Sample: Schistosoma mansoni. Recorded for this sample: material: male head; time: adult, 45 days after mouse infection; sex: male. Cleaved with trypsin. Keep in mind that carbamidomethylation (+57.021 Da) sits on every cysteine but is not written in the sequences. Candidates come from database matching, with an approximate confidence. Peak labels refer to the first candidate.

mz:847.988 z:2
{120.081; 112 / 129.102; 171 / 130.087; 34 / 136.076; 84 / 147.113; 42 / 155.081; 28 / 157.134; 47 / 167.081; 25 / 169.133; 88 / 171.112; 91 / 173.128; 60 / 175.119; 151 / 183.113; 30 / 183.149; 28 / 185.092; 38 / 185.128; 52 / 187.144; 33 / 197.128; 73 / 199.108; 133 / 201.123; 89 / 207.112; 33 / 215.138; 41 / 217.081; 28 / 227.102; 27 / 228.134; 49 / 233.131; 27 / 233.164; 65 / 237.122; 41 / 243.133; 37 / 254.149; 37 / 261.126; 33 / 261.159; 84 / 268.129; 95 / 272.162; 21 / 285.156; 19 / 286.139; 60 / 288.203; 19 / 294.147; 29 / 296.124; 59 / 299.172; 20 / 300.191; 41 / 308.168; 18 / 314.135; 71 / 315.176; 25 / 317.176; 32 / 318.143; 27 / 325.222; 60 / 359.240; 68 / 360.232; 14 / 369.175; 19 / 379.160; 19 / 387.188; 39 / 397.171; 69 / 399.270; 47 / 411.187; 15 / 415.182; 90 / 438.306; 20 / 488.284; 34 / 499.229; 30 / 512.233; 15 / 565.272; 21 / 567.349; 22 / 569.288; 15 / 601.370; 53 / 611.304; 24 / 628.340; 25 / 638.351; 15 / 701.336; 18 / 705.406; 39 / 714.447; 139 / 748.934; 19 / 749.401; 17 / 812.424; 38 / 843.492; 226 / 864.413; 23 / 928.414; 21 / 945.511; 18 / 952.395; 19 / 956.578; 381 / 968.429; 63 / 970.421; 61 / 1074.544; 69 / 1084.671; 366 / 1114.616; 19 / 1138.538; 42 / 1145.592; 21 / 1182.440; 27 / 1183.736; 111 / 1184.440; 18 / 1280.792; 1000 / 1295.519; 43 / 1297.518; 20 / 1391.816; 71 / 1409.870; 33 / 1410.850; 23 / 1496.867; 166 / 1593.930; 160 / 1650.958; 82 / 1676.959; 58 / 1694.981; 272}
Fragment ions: y1 +R (175.119); y2 +L (288.203); y3 +A (359.240); y4 +E (488.284); y5 +I (601.370); y6 +L (714.447); y7 +E (843.492); y8 +L (956.578); y9 +K (1084.671); y10 +V (1183.736); y11 +P (1280.792); y13 +SE (1496.867); y13^2 (748.934); y14 +P (1593.930); b2 +TP (199.108); b3 +S (286.139); b4 +E (415.182); b5 +P (512.233); b6 +V (611.304); y12-18 (1391.816); b3-18 (268.129); b4-18 (397.171); a2 (171.112); a4 (387.188); int AL-28 (157.134); int PS-18 (167.081); int PV-28 (169.133); int PS (185.092); int AL (185.128); int PV (197.128); int LE-28 (215.138); int SE (217.081); int EP (227.102); int LE (243.133); int PSE-18 (296.124); int PSE (314.135); int PVK (325.222); int PSEP (411.187); int PVKL (438.306); int PVKLE (567.349); int PSEPVK (638.351)
Peptide call: TPSEPVKLELIEALR
Est. probability: 99%
Mods: none
Theoretical neutral mass: 1693.9614 Da
Share of listed intensity explained: 63%
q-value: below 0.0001
Species: Schistosoma mansoni
Observed mass: 1693.961 Da
Order taken from the database: none